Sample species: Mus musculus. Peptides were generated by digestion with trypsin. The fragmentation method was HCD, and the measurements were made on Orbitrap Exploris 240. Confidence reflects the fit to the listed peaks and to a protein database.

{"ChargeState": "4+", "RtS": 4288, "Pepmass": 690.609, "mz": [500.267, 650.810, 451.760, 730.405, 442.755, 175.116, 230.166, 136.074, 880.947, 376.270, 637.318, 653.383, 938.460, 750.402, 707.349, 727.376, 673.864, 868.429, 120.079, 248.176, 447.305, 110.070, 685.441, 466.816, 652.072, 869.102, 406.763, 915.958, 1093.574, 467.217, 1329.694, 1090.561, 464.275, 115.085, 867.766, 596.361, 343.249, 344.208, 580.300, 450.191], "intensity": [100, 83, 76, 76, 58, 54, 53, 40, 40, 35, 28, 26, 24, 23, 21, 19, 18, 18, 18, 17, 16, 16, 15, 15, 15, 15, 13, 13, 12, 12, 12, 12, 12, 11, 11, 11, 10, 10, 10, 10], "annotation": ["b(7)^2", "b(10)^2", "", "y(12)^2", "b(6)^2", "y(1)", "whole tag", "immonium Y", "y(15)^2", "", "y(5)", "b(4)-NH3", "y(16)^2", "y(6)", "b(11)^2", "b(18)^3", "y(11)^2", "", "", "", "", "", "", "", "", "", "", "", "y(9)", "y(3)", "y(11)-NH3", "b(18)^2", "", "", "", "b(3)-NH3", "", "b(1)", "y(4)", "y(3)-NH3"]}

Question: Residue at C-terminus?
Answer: Arginine, i.e. R.

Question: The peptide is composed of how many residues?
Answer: Residue count: 22.

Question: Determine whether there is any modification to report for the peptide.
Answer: Yes, it is modified: a TMT 6/10/11-plex tag on the N-terminus.

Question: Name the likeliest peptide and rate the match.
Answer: [TMT6plex]-NLRGVDDGEDIPRETLIGIYER [confident, 99%]

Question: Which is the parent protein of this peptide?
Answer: IQ motif and SEC7 domain-containing protein 1 (Iqsec1, Q8R0S2), residues 683 to 704.

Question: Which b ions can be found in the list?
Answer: b1, b6, b7, b10, b11 and b18.

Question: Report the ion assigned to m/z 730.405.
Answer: The annotation at m/z 730.405 is y(12)^2, which stands for the last 12 residues (IPRETLIGIYER), charge 2+.

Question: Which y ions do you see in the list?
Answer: y1, y3, y4, y5, y6, y9, y11, y12, y15 and y16.